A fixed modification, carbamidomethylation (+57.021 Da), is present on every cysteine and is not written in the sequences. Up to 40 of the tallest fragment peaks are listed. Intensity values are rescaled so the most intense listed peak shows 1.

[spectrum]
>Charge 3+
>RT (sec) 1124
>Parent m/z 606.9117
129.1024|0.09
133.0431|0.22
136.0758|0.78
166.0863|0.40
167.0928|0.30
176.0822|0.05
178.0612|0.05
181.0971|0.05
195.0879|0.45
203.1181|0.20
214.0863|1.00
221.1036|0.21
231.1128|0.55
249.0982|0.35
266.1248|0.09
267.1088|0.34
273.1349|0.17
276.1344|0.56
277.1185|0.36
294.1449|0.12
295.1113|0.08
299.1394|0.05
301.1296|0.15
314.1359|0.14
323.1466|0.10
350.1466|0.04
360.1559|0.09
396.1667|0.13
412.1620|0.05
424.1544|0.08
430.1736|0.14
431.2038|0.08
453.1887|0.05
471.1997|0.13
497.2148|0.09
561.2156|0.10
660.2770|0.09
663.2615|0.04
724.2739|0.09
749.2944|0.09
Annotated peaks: 166.0863 is y1 +F | 294.1449 is y2 +Q | 431.2038 is y3 +H | 295.1113 is b2 +FM[Oxidation] | 424.1544 is b3 +E | 561.2156 is b4 +H | 724.2739 is b5 +Y | 276.1344 is y2-H2O | 277.1185 is y2-NH3 | 471.1997 is y4-NH3 | 231.1128 is b2-CH4SO | 360.1559 is b3-CH4SO | 497.2148 is b4-CH4SO | 660.2770 is b5-CH4SO | 323.1466 is internal-GHQ | 412.1620 is internal-EHY-H2O | 430.1736 is internal-EHY | 133.0431 is imm(C(cam)) | 136.0758 is imm(Y)
Sequence: FM[Oxidation]EHYYCFHGHQF
Confidence in the match: 0.99
Runners-up: n/a
Modified residues: oxidation on M2
Elemental formula: C85H103N21O21S2
Calculated mass: 1817.7079 Da
Precursor error: +3.0 ppm
Matched intensity: 51%
Bond coverage: 7 of 12
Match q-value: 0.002
Neutral mass: 1817.713 Da
Cleavage: one end was not made by the enzyme
Order taken from the database: F1-M2, Y6-G10

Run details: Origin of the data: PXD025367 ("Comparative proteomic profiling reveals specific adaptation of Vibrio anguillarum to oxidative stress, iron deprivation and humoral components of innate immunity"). Digest: trypsin. Acquisition details: instrument Q Exactive, fragmentation HCD.